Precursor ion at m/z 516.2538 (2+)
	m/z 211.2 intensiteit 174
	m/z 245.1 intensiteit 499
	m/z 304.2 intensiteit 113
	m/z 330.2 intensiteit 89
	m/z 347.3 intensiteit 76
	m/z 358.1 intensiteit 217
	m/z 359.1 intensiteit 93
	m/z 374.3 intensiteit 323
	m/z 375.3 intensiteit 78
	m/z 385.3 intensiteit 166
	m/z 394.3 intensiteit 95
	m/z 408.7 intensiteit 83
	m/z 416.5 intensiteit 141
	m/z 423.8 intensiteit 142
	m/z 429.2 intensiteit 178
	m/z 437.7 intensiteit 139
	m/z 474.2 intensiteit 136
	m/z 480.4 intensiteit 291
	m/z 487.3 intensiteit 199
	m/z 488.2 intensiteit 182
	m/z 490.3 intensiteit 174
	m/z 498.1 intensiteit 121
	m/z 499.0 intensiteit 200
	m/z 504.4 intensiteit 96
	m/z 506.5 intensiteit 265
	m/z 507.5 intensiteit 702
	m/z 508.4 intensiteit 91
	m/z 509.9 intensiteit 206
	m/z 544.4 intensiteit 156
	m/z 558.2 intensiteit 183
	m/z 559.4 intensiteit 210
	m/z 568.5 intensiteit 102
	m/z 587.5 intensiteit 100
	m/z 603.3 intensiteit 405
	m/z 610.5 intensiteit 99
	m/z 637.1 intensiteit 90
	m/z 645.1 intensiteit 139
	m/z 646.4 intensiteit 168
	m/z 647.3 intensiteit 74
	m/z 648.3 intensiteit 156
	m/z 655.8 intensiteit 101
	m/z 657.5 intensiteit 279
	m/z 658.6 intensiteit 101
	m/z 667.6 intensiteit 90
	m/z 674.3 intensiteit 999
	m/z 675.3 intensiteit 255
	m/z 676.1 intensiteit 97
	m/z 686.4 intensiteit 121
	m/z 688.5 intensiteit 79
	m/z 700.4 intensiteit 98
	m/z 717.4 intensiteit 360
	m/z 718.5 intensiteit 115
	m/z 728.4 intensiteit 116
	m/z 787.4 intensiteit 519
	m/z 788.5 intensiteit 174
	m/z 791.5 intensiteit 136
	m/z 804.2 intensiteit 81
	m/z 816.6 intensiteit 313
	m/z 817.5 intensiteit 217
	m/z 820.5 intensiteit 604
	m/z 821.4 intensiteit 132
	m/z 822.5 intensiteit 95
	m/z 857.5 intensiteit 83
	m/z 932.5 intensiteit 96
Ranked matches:
* DEIADALER - 99%
Modifications: none; Chemical formula: C42H70N12O18; Calculated monoisotopic mass: 1030.4931 Da; Precursor mass error: -0.1 ppm; Matched intensity: 34%; Bonds covered: 4 of 8; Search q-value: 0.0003; Source protein: AAA+ ATPase domain-containing protein (KP509_14G083900, A0A8T2T9V3); Location: 488-496; Protein's organism: Ceratopteris richardii; Measured neutral mass: 1030.493 Da
Labelled peaks: {"b2": 245.1, "y2": 304.2, "a3": 330.2, "b3": 358.1, "y7²⁺": 394.3, "b4": 429.2, "parent-H2O²⁺": 507.5, "y5": 603.3, "y6": 674.3, "y6 isotope": 675.3, "y7": 787.4, "y7 isotope": 788.5}

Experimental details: Species: Ceratopteris richardii. The sample: run type: fraction series; material: frond extract; extract: native extract, size exclusion chromatography. The proteins had been digested by trypsin. Tandem mass spectra were obtained on Orbitrap Fusion. MS2 resolution: low (0.5 m/z tolerance).